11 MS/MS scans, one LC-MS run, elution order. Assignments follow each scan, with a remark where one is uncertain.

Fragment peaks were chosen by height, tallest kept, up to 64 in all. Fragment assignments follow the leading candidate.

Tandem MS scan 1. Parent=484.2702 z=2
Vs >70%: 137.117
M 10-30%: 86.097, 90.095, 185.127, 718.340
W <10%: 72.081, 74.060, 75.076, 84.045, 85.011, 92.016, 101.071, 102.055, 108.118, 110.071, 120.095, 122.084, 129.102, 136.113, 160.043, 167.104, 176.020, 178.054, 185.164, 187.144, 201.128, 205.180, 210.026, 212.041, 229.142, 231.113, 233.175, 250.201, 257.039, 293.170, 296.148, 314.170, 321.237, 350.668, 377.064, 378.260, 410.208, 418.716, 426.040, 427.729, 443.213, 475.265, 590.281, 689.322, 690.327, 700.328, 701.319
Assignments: 185.127: y1 +R(+10); 314.170: y2 +E; 443.213: y3 +E; 590.281: y4 +F; 718.340: y5 +Q; 427.729: y6++ +K(+8); 250.201: b2 +LK(+8); 378.260: b3 +Q; 700.328: y5-H2O; 701.319: y5-NH3; 350.668: y5-H2O++; 233.175: b2-NH3; 475.265: prec-H2O++; 84.045: imm E-H2O; 86.097: imm L/I; 101.071: imm Q; 102.055: imm E
Matches:
1) LK(+8)QFEER(+10): 0.99
Modifications: a heavy SILAC label on K2 and a heavy SILAC label on R7 | Calculated mass: 966.5253 Da | Mass error: +0.5 ppm

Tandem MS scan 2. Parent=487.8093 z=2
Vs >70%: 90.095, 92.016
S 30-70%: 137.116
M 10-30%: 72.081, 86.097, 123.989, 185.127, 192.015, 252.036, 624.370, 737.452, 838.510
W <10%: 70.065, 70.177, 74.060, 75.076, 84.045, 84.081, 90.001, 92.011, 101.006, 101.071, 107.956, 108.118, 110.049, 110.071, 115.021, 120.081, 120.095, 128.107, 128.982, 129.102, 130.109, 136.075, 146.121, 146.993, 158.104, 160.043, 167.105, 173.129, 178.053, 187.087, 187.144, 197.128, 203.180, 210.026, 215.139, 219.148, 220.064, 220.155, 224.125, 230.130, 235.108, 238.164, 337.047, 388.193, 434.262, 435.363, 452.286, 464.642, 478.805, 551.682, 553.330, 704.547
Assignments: 185.127: y1 +R(+10); 452.286: y4 +PAV; 553.330: y5 +T; 624.370: y6 +A; 737.452: y7 +L; 838.510: y8 +T; 238.164: b2 +K(+8)T; 220.155: b2-H2O; 478.805: prec-H2O++; 70.065: imm P; 72.081: imm V; 74.060: imm T; 86.097: imm L/I
Matches:
1) K(+8)TLATPAVR(+10): 0.99
Modifications: a heavy SILAC label on K1 and a heavy SILAC label on R9 | Calculated mass: 973.6039 Da | Mass error: +0.1 ppm

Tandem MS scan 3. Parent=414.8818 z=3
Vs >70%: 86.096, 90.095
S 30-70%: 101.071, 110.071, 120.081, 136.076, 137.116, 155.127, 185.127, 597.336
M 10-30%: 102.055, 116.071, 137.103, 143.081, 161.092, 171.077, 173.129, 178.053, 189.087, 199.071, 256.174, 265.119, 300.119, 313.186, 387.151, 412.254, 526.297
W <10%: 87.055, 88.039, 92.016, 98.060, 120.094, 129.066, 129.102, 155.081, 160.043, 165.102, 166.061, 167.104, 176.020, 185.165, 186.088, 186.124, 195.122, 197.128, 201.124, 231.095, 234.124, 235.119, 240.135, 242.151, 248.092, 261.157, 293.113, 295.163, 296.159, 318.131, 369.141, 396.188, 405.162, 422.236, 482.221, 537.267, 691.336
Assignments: 185.127: y1 +R(+10); 313.186: y2 +Q; 412.254: y3 +V; 526.297: y4 +N; 597.336: y5 +A; 189.087: b2 +ST; 318.131: b3 +E; 405.162: b4 +S; 296.159: y2-NH3; 171.077: b2-H2O; 300.119: b3-H2O; 387.151: b4-H2O; 161.092: a2; 86.096: imm L/I; 87.055: imm N; 101.071: imm Q; 102.055: imm E
Matches:
1) STESLQANVQR(+10): 0.99
Modifications: a heavy SILAC label on R11 | Calculated mass: 1241.6239 Da | Mass error: -0.3 ppm

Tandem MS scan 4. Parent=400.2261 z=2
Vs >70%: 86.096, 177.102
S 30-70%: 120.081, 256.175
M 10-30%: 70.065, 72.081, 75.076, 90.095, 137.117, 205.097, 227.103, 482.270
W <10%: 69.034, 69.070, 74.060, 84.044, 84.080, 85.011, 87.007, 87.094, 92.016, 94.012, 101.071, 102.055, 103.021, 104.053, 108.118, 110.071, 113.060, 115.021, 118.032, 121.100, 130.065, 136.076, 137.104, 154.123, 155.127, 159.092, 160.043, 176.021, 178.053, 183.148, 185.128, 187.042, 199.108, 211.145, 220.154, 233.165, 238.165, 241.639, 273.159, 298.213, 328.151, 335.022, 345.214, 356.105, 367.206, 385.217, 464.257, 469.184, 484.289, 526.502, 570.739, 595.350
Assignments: 155.127: y1 +K(+8); 256.175: y2 +T; 385.217: y3 +E; 482.270: y4 +P; 241.639: y4++; 595.350: y5 +L; 205.097: b2 +GF; 137.117: y1-H2O; 238.165: y2-H2O; 367.206: y3-H2O; 464.257: y4-H2O; 177.102: a2; 183.148: internal-LP-CO; 199.108: internal-PE-CO; 211.145: internal-LP; 227.103: internal-PE; 328.151: internal-PET; 70.065: imm P; 74.060: imm T; 84.044: imm E-H2O; 86.096: imm L/I; 102.055: imm E; 120.081: imm F
Matches:
1) GFLPETK(+8): 0.99
Modifications: a heavy SILAC label on K7 | Calculated mass: 798.4367 Da | Mass error: +1.2 ppm

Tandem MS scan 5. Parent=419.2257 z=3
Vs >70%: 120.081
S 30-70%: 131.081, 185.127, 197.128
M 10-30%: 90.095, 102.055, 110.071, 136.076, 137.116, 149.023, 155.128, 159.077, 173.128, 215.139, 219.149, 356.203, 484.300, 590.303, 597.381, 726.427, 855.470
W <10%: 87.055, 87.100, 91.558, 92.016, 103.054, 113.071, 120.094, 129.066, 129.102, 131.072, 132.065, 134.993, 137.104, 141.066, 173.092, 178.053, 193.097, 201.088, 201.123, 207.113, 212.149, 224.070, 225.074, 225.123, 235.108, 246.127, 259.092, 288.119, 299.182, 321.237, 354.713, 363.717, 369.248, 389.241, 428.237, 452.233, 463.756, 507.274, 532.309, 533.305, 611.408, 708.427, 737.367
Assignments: 185.127: y1 +R(+10); 321.237: y2 +K(+8); 484.300: y3 +Y; 597.381: y4 +L; 726.427: y5 +E; 363.717: y5++; 855.470: y6 +E; 428.237: y6++; 463.756: y7++ +A; 507.274: y8++ +S; 354.713: y5-H2O++; 225.123: b2-H2O; 102.055: a1; 215.139: a2; 288.119: internal-SAE; 136.076: imm Y
Matches:
1) ELSAEELYK(+8)R(+10): 0.99
Modifications: a heavy SILAC label on K9 and a heavy SILAC label on R10 | Calculated mass: 1254.6575 Da | Mass error: -1.8 ppm

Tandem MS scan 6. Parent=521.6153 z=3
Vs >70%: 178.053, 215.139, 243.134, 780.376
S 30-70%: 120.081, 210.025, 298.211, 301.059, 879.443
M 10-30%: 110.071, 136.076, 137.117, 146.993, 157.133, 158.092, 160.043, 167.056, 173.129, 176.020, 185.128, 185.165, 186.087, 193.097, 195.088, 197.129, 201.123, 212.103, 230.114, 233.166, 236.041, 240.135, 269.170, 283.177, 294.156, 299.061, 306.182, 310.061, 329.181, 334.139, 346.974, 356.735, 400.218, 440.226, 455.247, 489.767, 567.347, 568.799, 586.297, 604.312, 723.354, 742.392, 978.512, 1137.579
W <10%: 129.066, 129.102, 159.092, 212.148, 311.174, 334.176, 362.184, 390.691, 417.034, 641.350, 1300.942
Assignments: 185.128: y1 +R(+10); 329.181: y3 +GS; 400.218: y4 +A; 586.297: y5 +W; 723.354: y6 +H; 362.184: y6++; 780.376: y7 +G; 390.691: y7++; 879.443: y8 +V; 440.226: y8++; 978.512: y9 +V; 489.767: y9++; 568.799: y11++ +GT; 604.312: y12++ +A; 243.134: b2 +LE; 311.174: y3-H2O; 215.139: a2; 212.103: internal-AGT-H2O; 230.114: internal-AGT; 294.156: internal-VGH; 110.071: imm H; 159.092: imm W
Matches:
1) LEIAGTVVGHWAGSR(+10): 0.99
Modifications: a heavy SILAC label on R15 | Calculated mass: 1561.8240 Da | Mass error: +0.0 ppm

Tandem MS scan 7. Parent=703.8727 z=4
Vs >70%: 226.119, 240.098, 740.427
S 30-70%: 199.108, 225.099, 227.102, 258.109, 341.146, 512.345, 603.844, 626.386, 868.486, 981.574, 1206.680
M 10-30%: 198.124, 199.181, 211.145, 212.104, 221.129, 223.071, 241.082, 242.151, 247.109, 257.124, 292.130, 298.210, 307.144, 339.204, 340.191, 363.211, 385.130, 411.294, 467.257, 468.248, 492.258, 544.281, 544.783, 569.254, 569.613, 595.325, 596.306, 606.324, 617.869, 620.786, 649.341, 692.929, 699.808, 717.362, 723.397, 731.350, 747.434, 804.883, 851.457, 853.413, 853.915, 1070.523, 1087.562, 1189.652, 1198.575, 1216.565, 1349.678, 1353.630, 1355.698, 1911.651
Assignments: 298.210: y2 +LR(+10); 411.294: y3 +I; 512.345: y4 +T; 626.386: y5 +N; 740.427: y6 +N; 868.486: y7 +Q; 981.574: y8 +L; 1206.680: y10 +PQ; 603.844: y10++; 258.109: b2 +EQ; 723.397: y6-NH3; 851.457: y7-NH3; 1189.652: y10-NH3; 595.325: y10-NH3++; 240.098: b2-H2O; 241.082: b2-NH3; 731.350: b6-H2O; 1070.523: b9-H2O; 1198.575: b10-H2O; 339.204: internal-PQL; 363.211: internal-PEK(+8); 467.257: internal-PQLQ; 468.248: internal-PELQ; 596.306: internal-PELQQ
Matches:
1) EQPEK(+8)EPELQQYVPQLQNNTILR(+10): 0.90
Modifications: a heavy SILAC label on K5 and a heavy SILAC label on R23 | Calculated mass: 2811.4522 Da | Mass error: +3.4 ppm

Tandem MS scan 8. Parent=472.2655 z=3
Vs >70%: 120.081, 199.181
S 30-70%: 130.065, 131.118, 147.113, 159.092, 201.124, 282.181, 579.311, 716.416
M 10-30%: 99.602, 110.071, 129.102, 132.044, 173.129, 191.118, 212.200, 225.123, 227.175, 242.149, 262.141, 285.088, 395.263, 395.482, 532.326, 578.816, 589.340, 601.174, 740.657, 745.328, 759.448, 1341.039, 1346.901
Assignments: 282.181: y2 +PR(+10); 395.263: y3 +L; 532.326: y4 +H; 589.340: y5 +G; 759.448: y7 +GL; 242.149: b2 +LQ; 578.816: y10-NH3++; 225.123: b2-NH3; 110.071: imm H; 159.092: imm W
Matches:
1) LQWDLGLGHLPR(+10): 0.99
Modifications: a heavy SILAC label on R12 | Calculated mass: 1413.7756 Da | Mass error: -0.7 ppm

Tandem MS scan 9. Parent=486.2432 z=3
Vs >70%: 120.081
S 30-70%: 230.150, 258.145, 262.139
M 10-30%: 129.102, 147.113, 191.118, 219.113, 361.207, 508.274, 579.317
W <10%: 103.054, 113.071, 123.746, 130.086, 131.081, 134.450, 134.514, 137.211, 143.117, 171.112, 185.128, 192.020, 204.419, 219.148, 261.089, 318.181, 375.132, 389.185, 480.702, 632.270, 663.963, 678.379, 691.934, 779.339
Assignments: 147.113: y1 +K; 262.139: y2 +D; 361.207: y3 +V; 508.274: y4 +F; 579.317: y5 +A; 678.379: y6 +V; 258.145: b2 +(cam)-TV; 389.185: b3 +M; 632.270: b5 +EN; 779.339: b6 +F; 129.102: y1-H2O; 130.086: y1-NH3; 131.081: a1; 230.150: a2; 143.117: internal-VA-CO; 171.112: internal-VA; 191.118: internal-AF-CO; 219.113: internal-AF; 261.089: internal-ME; 318.181: internal-FVA; 375.132: internal-MEN; 120.081: imm F
Matches:
1) (cam)-TVMENFVAFVDK: 0.70
2) anything else: 0.30

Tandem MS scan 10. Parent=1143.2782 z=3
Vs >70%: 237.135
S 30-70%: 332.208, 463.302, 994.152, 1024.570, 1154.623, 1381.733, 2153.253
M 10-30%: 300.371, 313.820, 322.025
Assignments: 1154.623: y10; 1381.733: y12 +NL; 237.135: b2 +HV; 463.302: b4 +IL; 1024.570: b9; 332.208: b3-H2O
Matches:
1) HVILGTQQFK(+8)PNEFASQINLSVENAWGILR(+10): 0.60
2) anything else: 0.40

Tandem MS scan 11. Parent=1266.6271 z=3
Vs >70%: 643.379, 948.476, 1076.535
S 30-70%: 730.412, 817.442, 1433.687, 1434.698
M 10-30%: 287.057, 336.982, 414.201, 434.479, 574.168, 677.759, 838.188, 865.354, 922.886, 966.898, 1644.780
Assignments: 643.379: y5; 730.412: y6 +S; 817.442: y7 +S; 948.476: y8 +M; 1076.535: y9 +Q; 1433.687: y12 +DEI; 1434.698: y12 M+1
Matches:
1) LIIEDK(+8)ANDEQIFDWVEANLDEIQMSSPTFLR(+10): 0.60
2) anything else: 0.40

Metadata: Species sampled: Homo sapiens. Conditions of this sample: strain: HEK293; material: cells; extract: streptavidin pulldown; silac mix: light naive cells vs heavy SBP-tagged eIF4A1-expressing cells. The peptides result from digestion with trypsin. The spectra were recorded on Q Exactive.